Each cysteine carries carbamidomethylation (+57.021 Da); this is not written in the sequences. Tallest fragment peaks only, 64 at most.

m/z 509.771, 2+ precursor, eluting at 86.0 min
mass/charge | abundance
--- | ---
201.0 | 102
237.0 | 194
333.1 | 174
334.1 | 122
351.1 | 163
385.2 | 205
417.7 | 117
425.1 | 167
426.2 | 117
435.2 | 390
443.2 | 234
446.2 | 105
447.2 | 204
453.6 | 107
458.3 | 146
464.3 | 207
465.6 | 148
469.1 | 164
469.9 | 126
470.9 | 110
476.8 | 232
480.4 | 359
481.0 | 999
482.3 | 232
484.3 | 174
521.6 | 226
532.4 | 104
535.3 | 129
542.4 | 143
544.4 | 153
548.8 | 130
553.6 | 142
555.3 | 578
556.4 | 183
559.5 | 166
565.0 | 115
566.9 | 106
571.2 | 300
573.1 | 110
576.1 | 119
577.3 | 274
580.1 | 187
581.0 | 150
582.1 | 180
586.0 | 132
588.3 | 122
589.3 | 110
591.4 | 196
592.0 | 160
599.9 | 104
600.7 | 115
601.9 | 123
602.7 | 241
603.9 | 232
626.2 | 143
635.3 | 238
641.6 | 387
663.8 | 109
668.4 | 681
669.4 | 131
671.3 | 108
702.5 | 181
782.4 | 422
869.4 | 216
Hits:
1) DIRVALNSM (confidence 99%)
Mods: none
Chemical formula: C42H75N13O14S
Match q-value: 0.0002
Source protein: Riboflavin kinase (fmn1, O74866)
Organism: Schizosaccharomyces pombe
Neutral mass: 1017.527 Da
Order not shown by the fragments: D1-R3
Assignments: b6 668.4 | b5 555.3 | b7 782.4 | b8++ 435.2 | b8 869.4 | y4 464.3 | b3 385.2 | y4-NH3 447.2 | y2 237.0 | b5 isotope 556.4 | b4 484.3 | y3-H2O 333.1 | y3 351.1 | b6 isotope 669.4 | y5 535.3 | a2 201.0

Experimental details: The sample was prepared from Schizosaccharomyces pombe OY26. Digestion of the proteins employed Asp-N. Tandem mass spectra were obtained on LTQ Orbitrap Elite by means of CID fragmentation. Fragment masses are of low resolution, good to about 0.5 m/z.